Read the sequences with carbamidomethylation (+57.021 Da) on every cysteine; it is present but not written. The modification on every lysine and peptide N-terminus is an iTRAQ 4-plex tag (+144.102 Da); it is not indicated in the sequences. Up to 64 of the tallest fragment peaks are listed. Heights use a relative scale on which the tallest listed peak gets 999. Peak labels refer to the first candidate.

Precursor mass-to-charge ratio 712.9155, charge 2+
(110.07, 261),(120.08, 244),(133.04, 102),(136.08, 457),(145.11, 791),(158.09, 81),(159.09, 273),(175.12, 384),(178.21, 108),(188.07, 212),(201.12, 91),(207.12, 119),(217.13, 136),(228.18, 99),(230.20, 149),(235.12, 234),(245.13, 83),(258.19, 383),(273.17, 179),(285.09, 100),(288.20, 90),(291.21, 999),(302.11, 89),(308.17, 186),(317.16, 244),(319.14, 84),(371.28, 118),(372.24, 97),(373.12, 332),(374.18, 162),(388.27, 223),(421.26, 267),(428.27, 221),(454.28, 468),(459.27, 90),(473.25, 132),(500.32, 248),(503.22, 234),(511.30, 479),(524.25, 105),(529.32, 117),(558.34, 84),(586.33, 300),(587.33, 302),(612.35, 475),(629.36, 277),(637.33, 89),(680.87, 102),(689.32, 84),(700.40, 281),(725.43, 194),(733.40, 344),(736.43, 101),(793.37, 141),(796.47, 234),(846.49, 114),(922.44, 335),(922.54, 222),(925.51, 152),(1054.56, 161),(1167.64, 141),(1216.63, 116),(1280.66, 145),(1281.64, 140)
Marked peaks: 291.21 = y1 +K, 454.28 = y2 +Y, 511.30 = y3 +G, 612.35 = y4 +T, 725.43 = y5 +L, 796.47 = y6 +A, 925.51 = y7 +E, 1054.56 = y8 +E, 1167.64 = y9 +L, 258.19 = b1 +L, 371.28 = b2 +L, 500.32 = b3 +E, 629.36 = b4 +E, 700.40 = b5 +A, 230.20 = a1, 136.08 = imm Y, 145.11 = whole tag
Proposed sequence: LLEEALTGYK, 0.99
Modified residues: only the fixed ones | Molecular formula: C60[13C]6H109N13[15N]2O19 | Monoisotopic mass: 1423.8166 Da | Mass error: -0.1 ppm | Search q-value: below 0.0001 | Protein match: Sperm flagellar protein 2 (Spef2, Q8C9J3) | Residues: 669-678 | Organism: Mus musculus | Neutral mass: 1423.816 Da | Stretches of unproven order: none

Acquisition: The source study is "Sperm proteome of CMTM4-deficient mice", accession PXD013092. The biological material was derived from Mus musculus. Sample conditions: material: sperm; itraq mix: Cmtm4 knockout and wild type. enzyme=trypsin. Measurements were performed with Q Exactive as the instrument.